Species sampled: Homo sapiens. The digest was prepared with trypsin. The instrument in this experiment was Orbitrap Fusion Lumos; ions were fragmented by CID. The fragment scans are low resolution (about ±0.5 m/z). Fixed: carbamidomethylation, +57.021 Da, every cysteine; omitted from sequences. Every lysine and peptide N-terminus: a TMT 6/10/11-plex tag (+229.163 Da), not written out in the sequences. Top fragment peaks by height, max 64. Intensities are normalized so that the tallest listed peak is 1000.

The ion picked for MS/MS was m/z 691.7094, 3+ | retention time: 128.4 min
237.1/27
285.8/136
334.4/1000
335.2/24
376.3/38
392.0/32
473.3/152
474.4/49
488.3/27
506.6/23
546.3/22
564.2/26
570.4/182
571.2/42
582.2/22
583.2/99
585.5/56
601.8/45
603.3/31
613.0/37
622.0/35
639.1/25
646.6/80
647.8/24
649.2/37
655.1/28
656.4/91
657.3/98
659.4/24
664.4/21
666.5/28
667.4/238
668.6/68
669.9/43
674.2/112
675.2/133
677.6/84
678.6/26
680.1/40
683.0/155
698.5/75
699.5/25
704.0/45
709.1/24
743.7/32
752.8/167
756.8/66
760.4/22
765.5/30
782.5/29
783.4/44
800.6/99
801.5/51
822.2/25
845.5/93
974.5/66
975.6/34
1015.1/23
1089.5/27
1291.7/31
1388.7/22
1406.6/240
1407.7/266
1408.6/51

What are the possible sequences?
LLELFEDDSDPPPK (confident)

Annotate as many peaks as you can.
376.3  y1
473.3  y2
237.1  y2++
570.4  y3
285.8  y3++
667.4  y4
334.4  y4++
782.5  y5
585.5  b3
698.5  b4
845.5  b5
974.5  b6
1089.5  b7
1291.7  b9
646.6  b9++
1406.6  b10
704.0  b10++
752.8  b11++
765.5  y5-NH3
1388.7  b10-H2O
800.6  y12-H2O++ or b12++
474.4  y2 iso1
571.2  y3 iso1
699.5  b4 iso1
975.6  b6 iso1

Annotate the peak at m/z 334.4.
m/z 334.4 is due to y4++, that is, the last 4 residues (PPPK), charge 2+.

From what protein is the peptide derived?
Origin recognition complex subunit 1 (ORC1, Q13415), residues 68 to 81.

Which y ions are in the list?
y1, y2, y3, y4 and y5.